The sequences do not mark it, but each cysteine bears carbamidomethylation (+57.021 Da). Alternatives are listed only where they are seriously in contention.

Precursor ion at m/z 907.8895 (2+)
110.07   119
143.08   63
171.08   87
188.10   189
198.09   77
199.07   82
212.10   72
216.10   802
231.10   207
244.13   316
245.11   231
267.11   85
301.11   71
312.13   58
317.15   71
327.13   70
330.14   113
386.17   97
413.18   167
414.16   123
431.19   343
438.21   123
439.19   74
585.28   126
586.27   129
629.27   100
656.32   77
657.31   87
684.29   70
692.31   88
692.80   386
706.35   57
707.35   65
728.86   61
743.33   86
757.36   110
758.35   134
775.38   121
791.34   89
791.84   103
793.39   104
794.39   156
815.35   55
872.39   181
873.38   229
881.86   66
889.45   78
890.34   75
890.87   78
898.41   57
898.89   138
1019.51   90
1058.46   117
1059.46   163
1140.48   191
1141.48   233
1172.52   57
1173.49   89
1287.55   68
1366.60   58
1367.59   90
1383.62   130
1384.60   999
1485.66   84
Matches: {"NTNTPN[Deamidated]NWDTAFGHPQ": "40%", "NTNTPNN[Deamidated]WDTAFGHPQ": "25%", "NTNTPNNWDTAFGHPQ[Deamidated]": "25%"}
Too few site-determining ions to place the modification firmly.
Protein: Sorting nexin-9 (SNX9, Q9Y5X1)
Location: 137-152
Protein's organism: Homo sapiens
Assignments, taking the likeliest candidate:
110.07   119 imm(H)
143.08   63 ?
171.08   87 ?
188.10   189 a2
198.09   77 b2-H2O
199.07   82 b2-NH3
212.10   72 ?
216.10   802 b2
231.10   207 ?
244.13   316 y2
245.11   231 ?
267.11   85 ?
301.11   71 ?
312.13   58 b3-H2O
317.15   71 int(TNT)
327.13   70 int(PN[Deamidated]N)
330.14   113 b3
386.17   97 ?
413.18   167 b4-H2O
414.16   123 b4-NH3
431.19   343 b4
438.21   123 y4
439.19   74 ?
585.28   126 y5
586.27   129 ?
629.27   100 ?
656.32   77 y6
657.31   87 ?
684.29   70 y12-NH3++
692.31   88 ?
692.80   386 y12++
706.35   57 ?
707.35   65 ?
728.86   61 ?
743.33   86 y13++
757.36   110 y7
758.35   134 ?
775.38   121 ?
791.34   89 y14-H2O++
791.84   103 y14-NH3++
793.39   104 ?
794.39   156 ?
815.35   55 ?
872.39   181 y8
873.38   229 ?
881.86   66 ?
889.45   78 ?
890.34   75 ?
890.87   78 ?
898.41   57 ?
898.89   138 parent-H2O++
1019.51   90 ?
1058.46   117 y9
1059.46   163 ?
1140.48   191 ?
1141.48   233 ?
1172.52   57 y10
1173.49   89 ?
1287.55   68 y11
1366.60   58 y12-H2O
1367.59   90 y12-NH3
1383.62   130 ?
1384.60   999 y12
1485.66   84 y13

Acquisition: Material from Homo sapiens was analysed. Fragmentation = HCD.